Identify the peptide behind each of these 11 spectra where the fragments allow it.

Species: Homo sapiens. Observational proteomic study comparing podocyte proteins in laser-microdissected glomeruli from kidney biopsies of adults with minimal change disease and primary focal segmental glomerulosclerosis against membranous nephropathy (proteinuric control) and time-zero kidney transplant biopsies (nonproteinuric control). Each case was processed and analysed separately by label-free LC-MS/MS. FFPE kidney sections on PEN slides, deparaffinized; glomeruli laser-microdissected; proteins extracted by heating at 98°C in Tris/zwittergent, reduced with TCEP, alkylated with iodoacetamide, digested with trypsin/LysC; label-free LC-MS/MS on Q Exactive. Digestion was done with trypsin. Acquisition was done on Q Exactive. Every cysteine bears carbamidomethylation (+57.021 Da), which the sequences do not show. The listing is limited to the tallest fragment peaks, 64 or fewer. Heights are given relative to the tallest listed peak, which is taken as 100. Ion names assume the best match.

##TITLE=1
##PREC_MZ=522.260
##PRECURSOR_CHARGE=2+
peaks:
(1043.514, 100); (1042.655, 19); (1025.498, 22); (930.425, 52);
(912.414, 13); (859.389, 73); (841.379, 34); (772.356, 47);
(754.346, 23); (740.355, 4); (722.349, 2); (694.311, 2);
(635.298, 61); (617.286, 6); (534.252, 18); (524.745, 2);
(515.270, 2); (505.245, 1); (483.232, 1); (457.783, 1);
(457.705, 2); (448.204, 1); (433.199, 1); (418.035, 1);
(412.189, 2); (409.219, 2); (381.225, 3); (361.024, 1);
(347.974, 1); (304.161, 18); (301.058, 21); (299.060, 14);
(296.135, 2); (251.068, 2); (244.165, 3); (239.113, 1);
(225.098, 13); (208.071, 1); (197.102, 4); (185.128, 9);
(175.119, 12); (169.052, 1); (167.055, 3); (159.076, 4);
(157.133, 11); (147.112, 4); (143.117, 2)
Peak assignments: 175.12: y_1; 304.16: y_2; 433.20: y_3; 534.25: y_4; 635.30: y_5; 772.36: y_6; 859.39: y_7; 930.43: y_8; 185.13: b_2; 409.22: b_4; 740.36: b_7; 617.29: y_5-H2O; 754.35: y_6-H2O; 841.38: y_7-H2O; 912.41: y_8-H2O; 722.35: b_7-H2O; 157.13: a_2; 244.17: a_3; 381.23: a_4; 1043.51: prec; 159.08: internal AS; 197.10: internal SH-CO; 225.10: internal SH; 239.11: internal HT; 296.14: internal ASH
Sequences that fit:
1. IASHTTEER - 0.99
PTMs: none
Theoretical neutral mass: 1042.5043 Da
Intensity explained: 83%

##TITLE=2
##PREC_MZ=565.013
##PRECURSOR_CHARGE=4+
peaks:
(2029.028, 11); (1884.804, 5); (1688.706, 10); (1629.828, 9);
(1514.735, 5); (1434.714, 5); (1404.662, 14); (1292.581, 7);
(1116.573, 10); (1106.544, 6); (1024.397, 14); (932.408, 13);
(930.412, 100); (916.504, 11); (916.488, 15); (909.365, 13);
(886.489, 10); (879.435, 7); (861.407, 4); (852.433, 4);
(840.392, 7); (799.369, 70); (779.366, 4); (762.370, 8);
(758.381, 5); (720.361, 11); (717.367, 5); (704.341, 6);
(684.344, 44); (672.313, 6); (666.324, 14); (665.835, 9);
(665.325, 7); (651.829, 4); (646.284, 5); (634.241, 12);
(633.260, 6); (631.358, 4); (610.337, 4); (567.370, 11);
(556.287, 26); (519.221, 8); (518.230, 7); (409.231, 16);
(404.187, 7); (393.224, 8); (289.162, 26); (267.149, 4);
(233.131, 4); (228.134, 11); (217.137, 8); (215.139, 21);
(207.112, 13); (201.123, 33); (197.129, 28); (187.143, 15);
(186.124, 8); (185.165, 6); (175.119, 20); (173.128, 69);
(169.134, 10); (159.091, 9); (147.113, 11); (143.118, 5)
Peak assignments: 175.12: y_1; 289.16: y_2; 404.19: y_3; 518.23: y_4; 633.26: y_5; 909.37: y_7; 1024.40: y_8; 1688.71: y_14; 672.31: y_17^3+; 1884.80: y_16-NH3; 1116.57: b_10-H2O; 665.84: b_12-H2O^2+; 666.32: b_12-NH3^2+; 861.41: b_15-H2O^2+; 215.14: a_2
Sequences that fit:
1. EIINVGHSFHVN(deam)FEDNDNR - 0.90
PTMs: deamidation on N12
Theoretical neutral mass: 2256.0196 Da
Intensity explained: 19%
Protein match: Carbonic anhydrase 1 (CA1, P00915)

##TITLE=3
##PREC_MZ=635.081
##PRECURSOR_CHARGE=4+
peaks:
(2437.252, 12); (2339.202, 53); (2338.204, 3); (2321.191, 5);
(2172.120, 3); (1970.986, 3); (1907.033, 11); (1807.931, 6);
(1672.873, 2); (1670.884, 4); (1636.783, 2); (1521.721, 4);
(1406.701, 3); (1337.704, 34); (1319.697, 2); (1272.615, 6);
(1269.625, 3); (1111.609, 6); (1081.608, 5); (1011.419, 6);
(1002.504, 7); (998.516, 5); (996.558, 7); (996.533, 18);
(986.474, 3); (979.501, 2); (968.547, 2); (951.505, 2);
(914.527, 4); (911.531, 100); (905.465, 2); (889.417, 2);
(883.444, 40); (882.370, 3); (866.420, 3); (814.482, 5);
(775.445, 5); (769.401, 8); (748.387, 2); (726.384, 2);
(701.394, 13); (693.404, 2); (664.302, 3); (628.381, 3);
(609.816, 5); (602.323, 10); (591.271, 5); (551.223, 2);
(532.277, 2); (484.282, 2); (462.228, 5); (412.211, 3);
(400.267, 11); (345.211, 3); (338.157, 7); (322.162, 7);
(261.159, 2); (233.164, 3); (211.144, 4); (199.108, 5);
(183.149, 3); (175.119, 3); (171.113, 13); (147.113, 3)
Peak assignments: 147.11: y_1; 345.21: y_3; 1111.61: y_10; 1337.70: y_12; 1670.88: y_15; 1807.93: y_16; 1970.99: y_17; 2339.20: y_21; 609.82: y_22^4+; 199.11: b_2; 1319.70: y_12-H2O; 2321.19: y_21-H2O; 171.11: a_2; 532.28: internal PASLY
Sequences that fit:
1. TPPASLYHGYLPEN(deam)GVLRPEPTK - 0.40

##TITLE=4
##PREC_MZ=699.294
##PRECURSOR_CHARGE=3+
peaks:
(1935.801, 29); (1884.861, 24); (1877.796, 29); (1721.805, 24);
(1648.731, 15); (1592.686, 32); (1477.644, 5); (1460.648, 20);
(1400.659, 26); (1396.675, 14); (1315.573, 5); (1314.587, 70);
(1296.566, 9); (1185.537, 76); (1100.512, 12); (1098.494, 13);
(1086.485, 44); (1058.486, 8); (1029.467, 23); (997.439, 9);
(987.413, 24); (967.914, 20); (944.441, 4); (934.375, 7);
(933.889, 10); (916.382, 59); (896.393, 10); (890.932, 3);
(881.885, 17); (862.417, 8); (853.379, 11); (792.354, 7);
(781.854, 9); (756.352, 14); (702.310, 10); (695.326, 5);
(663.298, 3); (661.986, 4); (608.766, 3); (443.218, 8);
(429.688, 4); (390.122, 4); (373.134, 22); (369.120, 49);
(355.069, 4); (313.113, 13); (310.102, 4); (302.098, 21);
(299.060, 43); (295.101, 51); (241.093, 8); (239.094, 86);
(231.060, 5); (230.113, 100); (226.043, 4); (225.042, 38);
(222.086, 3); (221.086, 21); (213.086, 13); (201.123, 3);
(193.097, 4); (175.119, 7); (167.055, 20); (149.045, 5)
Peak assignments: 230.11: y_2; 429.69: b_7^2+; 987.41: b_8; 1086.49: b_9; 1185.54: b_10; 1314.59: b_11; 1477.64: b_12; 1592.69: b_13; 933.89: b_15^2+; 213.09: y_2-NH3; 1296.57: b_11-H2O; 1460.65: b_12-NH3; 1058.49: a_9
Sequences that fit:
1. KEEYGHNEVVEYDCNPN - 0.99
PTMs: only the fixed ones
Theoretical neutral mass: 2094.8589 Da
Intensity explained: 33%
Protein match: Complement factor H-related protein 5 (CFHR5, Q9BXR6)

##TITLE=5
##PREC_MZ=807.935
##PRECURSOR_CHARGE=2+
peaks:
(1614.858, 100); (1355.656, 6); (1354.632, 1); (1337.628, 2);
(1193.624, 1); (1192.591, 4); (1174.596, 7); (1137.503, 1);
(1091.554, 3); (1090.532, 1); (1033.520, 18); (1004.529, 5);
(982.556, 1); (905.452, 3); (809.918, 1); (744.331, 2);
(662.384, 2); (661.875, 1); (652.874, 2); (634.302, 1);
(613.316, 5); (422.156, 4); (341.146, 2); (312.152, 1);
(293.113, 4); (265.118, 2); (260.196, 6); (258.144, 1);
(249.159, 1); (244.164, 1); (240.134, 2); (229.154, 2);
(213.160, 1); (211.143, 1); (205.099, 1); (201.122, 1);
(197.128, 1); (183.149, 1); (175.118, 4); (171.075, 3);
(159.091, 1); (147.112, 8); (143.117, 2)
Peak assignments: 147.11: y_1; 260.20: y_2; 661.88: y_11^2+; 293.11: b_2; 422.16: b_3; 634.30: b_5; 905.45: b_7; 1004.53: b_8; 1091.55: b_9; 1192.59: b_10; 1355.66: b_11; 652.87: y_11-H2O^2+; 1174.60: b_10-H2O; 1337.63: b_11-H2O; 265.12: a_2; 1614.86: prec
Sequences that fit:
1. YEEIVK(me)EVSTYIK - 0.70
2. YEEIVKE(me)VSTYIK - 0.20
Same sequence; the site is what is uncertain.

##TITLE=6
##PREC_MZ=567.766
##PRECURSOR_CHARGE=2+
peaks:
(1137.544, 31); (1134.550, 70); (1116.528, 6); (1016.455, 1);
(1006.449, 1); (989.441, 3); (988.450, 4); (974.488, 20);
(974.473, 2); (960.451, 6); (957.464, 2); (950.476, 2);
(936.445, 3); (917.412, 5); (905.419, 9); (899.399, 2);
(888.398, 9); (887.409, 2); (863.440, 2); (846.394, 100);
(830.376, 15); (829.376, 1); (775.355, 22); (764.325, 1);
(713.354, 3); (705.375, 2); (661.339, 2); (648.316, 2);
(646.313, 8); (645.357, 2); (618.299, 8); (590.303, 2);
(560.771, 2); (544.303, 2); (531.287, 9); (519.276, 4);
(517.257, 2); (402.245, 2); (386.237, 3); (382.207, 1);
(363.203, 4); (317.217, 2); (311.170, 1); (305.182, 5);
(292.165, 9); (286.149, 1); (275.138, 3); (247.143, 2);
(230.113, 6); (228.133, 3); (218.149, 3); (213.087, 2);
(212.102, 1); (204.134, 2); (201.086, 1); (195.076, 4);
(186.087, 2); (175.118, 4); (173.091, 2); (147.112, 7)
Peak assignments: 147.11: y_1; 204.13: y_2; 317.22: y_3; 519.28: y_5; 648.32: y_6; 905.42: y_8; 230.11: b_2; 887.41: y_8-H2O; 888.40: y_8-NH3; 1016.46: y_9-NH3; 212.10: b_2-H2O; 213.09: b_2-NH3
Sequences that fit:
1. TQQEESN(deam)LGK - 0.85
PTMs: deamidation on N7
Theoretical neutral mass: 1133.5200 Da
Intensity explained: 11%
Protein match: Atrial natriuretic peptide receptor 3 (NPR3, P17342)

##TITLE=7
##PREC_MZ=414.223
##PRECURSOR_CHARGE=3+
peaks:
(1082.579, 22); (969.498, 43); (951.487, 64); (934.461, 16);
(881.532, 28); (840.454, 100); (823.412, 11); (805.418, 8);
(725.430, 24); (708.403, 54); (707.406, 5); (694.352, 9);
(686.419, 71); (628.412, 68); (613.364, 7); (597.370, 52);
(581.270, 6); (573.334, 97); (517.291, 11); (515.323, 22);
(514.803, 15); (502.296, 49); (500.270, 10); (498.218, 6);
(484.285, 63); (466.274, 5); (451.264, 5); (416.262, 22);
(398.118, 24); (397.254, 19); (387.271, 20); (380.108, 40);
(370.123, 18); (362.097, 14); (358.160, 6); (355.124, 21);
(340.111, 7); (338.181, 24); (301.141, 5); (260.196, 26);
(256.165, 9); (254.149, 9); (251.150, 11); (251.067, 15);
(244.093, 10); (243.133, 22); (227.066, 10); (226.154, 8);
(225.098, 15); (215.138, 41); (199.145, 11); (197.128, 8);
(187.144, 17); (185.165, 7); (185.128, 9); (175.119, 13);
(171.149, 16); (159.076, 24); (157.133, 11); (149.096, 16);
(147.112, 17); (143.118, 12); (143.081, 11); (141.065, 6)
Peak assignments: 147.11: y_1; 260.20: y_2; 397.25: y_3; 484.29: y_4; 597.37: y_5; 725.43: y_6; 840.45: y_7; 969.50: y_8; 1082.58: y_9; 159.08: b_2; 466.27: y_4-H2O; 708.40: y_6-NH3; 951.49: y_8-H2O; 141.07: b_2-H2O; 254.15: b_3-H2O; 498.22: b_5-H2O; 338.18: internal LSH; 358.16: internal LED; 451.26: internal LSHL
Sequences that fit:
1. GTLEDQLSHLK - 0.99
PTMs: none
Theoretical neutral mass: 1239.6459 Da
Intensity explained: 39%
Protein match: Alpha-actinin-4 (ACTN4, O43707)

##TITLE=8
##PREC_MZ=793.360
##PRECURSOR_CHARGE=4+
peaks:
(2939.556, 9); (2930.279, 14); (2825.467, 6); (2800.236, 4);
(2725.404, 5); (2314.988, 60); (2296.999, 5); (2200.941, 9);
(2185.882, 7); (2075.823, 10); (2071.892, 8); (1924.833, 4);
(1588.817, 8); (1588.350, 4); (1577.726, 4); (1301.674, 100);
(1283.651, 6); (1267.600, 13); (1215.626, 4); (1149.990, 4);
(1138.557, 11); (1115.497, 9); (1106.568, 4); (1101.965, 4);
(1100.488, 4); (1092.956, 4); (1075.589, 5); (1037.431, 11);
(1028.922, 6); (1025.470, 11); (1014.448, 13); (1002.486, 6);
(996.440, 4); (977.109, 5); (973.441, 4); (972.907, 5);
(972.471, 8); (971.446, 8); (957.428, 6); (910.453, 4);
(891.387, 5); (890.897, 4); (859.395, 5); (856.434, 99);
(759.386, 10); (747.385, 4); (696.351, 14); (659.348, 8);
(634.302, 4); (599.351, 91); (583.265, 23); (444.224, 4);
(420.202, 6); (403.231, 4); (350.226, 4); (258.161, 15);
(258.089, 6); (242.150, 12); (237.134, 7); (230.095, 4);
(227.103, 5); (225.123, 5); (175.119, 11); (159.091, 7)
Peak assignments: 175.12: y_1; 403.23: y_3; 599.35: y_5; 759.39: y_6; 856.43: y_7; 2800.24: y_24; 242.15: b_2; 859.40: b_7; 972.47: b_8; 1924.83: b_17; 2071.89: b_18; 2314.99: b_20; 225.12: b_2-NH3; 230.10: internal PC-CO; 258.09: internal PC; 159.09: imm(W)
Sequences that fit:
1. LQETSNWLLSQQQADGSFQDPCPVLDR + a calcium ion in place of two protons (+37.947 Da) (site open) - 0.40

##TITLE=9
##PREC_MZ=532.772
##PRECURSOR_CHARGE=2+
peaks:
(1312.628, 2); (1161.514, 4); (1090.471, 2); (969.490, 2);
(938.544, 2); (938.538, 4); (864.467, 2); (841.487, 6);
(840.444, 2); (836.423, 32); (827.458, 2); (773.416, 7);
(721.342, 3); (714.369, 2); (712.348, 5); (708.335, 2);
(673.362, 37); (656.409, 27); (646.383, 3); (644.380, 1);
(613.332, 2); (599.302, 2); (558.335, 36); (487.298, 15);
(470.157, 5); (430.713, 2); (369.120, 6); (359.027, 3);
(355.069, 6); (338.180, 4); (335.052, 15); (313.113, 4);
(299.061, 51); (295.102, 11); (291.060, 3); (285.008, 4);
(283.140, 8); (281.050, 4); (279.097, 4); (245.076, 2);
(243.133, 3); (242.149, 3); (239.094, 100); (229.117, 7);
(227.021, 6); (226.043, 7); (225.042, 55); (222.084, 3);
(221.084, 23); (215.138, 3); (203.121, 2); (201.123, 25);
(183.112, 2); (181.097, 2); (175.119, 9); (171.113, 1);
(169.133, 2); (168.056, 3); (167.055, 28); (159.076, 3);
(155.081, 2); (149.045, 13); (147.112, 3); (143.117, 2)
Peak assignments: 175.12: y_1; 487.30: y_4; 558.34: y_5; 673.36: y_6; 836.42: y_7; 229.12: b_2; 201.12: a_2
Sequences that fit:
1. DLYDAGVK(fo)R - 0.90
PTMs: formylation on K8
Theoretical neutral mass: 1063.5298 Da
Intensity explained: 25%

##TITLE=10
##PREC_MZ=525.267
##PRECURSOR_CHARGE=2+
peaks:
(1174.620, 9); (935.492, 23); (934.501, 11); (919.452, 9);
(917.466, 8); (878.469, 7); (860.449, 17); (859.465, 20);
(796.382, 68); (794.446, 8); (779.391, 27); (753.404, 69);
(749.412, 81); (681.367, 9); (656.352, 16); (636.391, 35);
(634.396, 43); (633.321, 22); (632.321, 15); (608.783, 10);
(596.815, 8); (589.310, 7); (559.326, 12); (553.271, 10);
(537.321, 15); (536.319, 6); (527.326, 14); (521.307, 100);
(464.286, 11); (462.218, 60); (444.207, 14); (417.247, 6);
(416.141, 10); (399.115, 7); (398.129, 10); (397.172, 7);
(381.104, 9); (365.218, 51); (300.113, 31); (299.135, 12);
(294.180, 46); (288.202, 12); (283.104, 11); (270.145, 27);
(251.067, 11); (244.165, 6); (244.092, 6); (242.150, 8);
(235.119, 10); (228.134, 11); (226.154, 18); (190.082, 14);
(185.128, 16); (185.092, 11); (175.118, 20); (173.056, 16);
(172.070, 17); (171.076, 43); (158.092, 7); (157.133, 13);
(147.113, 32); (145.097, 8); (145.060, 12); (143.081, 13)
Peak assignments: 147.11: y_1; 294.18: y_2; 365.22: y_3; 464.29: y_4; 521.31: y_5; 634.40: y_6; 749.41: y_7; 934.50: y_9; 173.06: b_2; 416.14: b_4; 859.47: y_8-H2O; 860.45: y_8-NH3; 917.47: y_9-NH3; 283.10: b_3-H2O; 398.13: b_4-H2O; 399.12: b_4-NH3; 145.06: a_2; 228.13: internal GVA
Sequences that fit:
1. N(deam)GQDLGVAFK - 0.98
PTMs: deamidation on N1
Theoretical neutral mass: 1048.5189 Da
Intensity explained: 38%
Protein match: Heterogeneous nuclear ribonucleoprotein U (HNRNPU, Q00839)

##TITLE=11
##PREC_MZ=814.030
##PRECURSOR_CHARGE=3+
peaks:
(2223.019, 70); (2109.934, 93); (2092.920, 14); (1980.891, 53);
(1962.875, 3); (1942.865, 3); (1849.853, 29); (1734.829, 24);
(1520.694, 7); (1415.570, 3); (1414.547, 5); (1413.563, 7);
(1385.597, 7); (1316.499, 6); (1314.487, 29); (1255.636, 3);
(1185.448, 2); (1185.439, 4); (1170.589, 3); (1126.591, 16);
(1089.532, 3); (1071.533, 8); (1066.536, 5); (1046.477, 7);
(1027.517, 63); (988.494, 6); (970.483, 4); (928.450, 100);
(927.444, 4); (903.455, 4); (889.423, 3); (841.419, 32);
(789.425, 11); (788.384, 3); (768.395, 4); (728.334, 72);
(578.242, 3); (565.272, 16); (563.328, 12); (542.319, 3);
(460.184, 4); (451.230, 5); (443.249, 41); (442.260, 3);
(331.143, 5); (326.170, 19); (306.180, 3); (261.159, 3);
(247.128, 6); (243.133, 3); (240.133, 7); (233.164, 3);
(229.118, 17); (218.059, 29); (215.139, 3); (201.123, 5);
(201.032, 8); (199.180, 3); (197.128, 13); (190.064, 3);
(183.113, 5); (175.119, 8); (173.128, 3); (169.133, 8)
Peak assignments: 175.12: y_1; 451.23: y_3; 565.27: y_4; 728.33: y_5; 841.42: y_6; 928.45: y_7; 1027.52: y_8; 1126.59: y_9; 1255.64: y_10; 1520.69: y_12; 1734.83: y_14; 1849.85: y_15; 1980.89: y_16; 2109.93: y_17; 2223.02: y_18; 218.06: b_2; 331.14: b_3; 460.18: b_4; 1185.45: b_10; 1314.49: b_11; 1413.56: b_12; 1962.88: y_16-H2O; 2092.92: y_17-NH3; 190.06: a_2; 173.13: internal SL-CO; 183.11: internal SL-H2O; 197.13: internal TL-H2O; 201.12: internal SL; 215.14: internal TL; 229.12: internal EV; 243.13: internal IE
Sequences that fit:
1. GCIEMDTLNEEVVSLYNFER plus a sodium ion in place of a proton (+21.982 Da), site not determined - 0.90
Protein match: Laminin subunit alpha-5 (LAMA5, O15230)